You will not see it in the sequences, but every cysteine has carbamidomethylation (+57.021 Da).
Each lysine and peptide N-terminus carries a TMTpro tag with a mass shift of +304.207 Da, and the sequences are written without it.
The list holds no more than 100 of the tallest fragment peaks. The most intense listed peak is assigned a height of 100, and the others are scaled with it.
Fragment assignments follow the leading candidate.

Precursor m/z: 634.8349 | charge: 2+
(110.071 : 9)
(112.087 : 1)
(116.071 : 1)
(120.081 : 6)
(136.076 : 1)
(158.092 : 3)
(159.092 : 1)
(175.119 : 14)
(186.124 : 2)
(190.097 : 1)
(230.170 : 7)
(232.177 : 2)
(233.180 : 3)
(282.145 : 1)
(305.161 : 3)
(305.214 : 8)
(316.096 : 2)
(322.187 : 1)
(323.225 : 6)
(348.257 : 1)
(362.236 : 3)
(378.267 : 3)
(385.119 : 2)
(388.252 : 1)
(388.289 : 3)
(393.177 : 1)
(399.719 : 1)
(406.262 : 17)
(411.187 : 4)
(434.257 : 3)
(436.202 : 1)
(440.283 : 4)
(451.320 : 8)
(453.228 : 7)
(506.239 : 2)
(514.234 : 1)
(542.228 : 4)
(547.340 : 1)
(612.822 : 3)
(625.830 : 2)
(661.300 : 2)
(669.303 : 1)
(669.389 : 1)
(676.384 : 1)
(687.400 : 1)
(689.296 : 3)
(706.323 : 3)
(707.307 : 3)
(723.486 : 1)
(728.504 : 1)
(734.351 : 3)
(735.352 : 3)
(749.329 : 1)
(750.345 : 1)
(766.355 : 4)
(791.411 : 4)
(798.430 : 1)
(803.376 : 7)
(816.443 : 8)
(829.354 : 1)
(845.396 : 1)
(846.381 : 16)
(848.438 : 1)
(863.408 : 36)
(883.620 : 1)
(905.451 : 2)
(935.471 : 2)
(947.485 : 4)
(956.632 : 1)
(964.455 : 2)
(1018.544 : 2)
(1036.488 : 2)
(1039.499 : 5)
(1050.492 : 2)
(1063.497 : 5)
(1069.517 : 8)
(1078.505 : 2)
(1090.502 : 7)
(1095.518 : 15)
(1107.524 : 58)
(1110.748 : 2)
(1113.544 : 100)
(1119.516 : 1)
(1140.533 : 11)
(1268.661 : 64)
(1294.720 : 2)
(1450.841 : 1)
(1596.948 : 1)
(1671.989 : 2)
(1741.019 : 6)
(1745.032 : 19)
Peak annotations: p 1268.661, y7 863.408, b1 406.262, y7-NH3 846.381, y1 175.119, b5 816.443, intact tag 305.214, y3 453.228, immonium F 120.081, y6 766.355, b6 947.485, int. PPSEM 542.228, int. PPSE 411.187, a1 378.267, y2-NH3 305.161, y1-NH3 158.092, int. PPSEMF 689.296, p-H2O++ 625.830, b4 687.400, y6-NH3 749.329, b5-H2O 798.430, b4-H2O 669.389, y3-NH3 436.202, immonium R-NH3 112.087, y7-H2O 845.396, y5 669.303, y2 322.187, int. PPS 282.145
Candidate: TPPSEMFR (prob. 0.99)
PTMs: only the fixed ones
Formula: C50[13C]7H90N12[15N]2O16S
Monoisotopic mass: 1267.6555 Da
Species: Rattus norvegicus
Neutral mass: 1267.655 Da
Residues whose order the peaks leave open: none

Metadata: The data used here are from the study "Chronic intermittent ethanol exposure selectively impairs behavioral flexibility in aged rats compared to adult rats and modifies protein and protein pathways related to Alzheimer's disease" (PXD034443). Sample species: Rattus norvegicus. The sample: material: hippocampus; time: young adult (8 weeks old at start); tmt mix: ethanol gavage and water gavage rats; fraction: 1. Peptides were generated by digestion with trypsin. Tandem mass spectra were obtained on Q Exactive HF.